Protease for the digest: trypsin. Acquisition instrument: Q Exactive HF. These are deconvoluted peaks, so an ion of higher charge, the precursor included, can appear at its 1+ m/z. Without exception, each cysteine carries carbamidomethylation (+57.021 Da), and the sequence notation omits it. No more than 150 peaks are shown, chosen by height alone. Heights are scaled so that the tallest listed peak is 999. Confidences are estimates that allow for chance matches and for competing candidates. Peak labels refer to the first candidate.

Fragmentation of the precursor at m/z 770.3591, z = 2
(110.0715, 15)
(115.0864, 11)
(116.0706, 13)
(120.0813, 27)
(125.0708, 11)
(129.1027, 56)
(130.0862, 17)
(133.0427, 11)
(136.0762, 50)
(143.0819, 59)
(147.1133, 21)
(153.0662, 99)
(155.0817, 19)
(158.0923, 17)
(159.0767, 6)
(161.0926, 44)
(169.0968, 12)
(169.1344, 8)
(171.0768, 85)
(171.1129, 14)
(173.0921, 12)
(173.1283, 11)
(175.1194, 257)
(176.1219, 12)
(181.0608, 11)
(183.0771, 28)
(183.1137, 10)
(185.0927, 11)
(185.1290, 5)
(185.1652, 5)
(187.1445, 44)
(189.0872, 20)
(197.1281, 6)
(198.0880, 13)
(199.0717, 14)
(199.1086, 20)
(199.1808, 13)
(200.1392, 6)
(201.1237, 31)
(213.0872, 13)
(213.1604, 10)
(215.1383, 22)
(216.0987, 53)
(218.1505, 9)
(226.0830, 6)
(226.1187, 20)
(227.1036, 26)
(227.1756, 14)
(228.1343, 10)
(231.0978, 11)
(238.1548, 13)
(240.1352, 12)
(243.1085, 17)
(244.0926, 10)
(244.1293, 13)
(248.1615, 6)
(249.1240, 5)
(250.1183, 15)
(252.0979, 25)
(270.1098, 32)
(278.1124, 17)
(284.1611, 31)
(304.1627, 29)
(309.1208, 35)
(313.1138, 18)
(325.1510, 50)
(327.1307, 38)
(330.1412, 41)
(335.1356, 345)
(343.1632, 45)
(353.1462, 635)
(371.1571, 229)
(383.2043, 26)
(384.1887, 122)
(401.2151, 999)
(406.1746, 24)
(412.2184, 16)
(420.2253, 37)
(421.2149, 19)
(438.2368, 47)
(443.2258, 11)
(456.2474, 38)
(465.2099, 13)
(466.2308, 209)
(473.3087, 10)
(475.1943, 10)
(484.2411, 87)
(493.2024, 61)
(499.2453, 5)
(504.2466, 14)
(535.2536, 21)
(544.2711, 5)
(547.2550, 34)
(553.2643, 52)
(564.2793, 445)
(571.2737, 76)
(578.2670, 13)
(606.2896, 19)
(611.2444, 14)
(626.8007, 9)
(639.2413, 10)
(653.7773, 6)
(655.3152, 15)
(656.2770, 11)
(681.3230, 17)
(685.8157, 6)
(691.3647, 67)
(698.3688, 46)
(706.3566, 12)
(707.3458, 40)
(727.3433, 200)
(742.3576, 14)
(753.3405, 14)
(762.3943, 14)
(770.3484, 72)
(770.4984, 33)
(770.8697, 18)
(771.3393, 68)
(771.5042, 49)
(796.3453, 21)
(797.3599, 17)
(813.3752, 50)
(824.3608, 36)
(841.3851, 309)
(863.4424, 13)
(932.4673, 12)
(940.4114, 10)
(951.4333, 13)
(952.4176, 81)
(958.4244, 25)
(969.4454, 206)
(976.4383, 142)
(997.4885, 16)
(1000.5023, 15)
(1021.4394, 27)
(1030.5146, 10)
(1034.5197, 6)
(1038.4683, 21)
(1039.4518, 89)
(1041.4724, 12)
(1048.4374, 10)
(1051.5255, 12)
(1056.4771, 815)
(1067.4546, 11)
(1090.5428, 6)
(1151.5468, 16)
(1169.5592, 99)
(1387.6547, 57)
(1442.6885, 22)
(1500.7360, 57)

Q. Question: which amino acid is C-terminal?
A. Arginine, written R.

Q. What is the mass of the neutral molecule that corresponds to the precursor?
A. By the relation M = (m/z − 1.00728) × 2, M is 1538.704 Da.

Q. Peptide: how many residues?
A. 13 residues in total.

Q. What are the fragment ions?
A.
y1 175.1194
y2 304.1627
y3 401.2151
y4 564.2793
y5 727.3433
y6 841.3851
y7 969.4454
y8 1056.4771
y9 1169.5592
b2 183.0771
b3 270.1098
b4 371.1571
b5 484.2411
b6 571.2737
b8 813.3752
b9 976.4383
y1-17 158.0923
y3-18 383.2043
y3-17 384.1887
y4-17 547.2550
y6-17 824.3608
y7-18 951.4333
y7-17 952.4176
y8-18 1038.4683
y8-17 1039.4518
y9-18 1151.5468
y10-18^2 626.8007
b3-18 252.0979
b4-18 353.1462
b5-18 466.2308
b6-18 553.2643
b7-18 681.3230
b8-17 796.3453
b9-18 958.4244
a2 155.0817
a4 343.1632
a5 456.2474
internal AS 159.0767
internal ST-28 161.0926
internal ST-18 171.0768
internal LS-28 173.1283
internal LS-18 183.1137
internal TL-28 187.1445
internal ST 189.0872
internal TL-18 197.1281
internal SQ-18 198.0880
internal PE-28 199.1086
internal LS 201.1237
internal TL 215.1383
internal SQ 216.0987
internal PE 227.1036
internal QN 243.1085
internal NY-28 250.1183
internal NY 278.1124
internal SQN 330.1412
internal QNY 406.1746
internal LSQN 443.2258
internal SQNY 493.2024
Imm-Y 136.0762
y1 M+1 176.1219

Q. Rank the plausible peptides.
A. [-17.0265]-QASTLSQNYYPER, 0.99

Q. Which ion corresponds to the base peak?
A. At m/z 401.2151: y3, corresponding to the last 3 residues (PER), charge 1+.

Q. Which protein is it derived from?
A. CRAL-TRIO domain-containing protein (SMACR_03703, A0A8S9A4I2), residues 194 to 206.

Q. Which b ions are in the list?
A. b2, b3, b4, b5, b6, b8 and b9.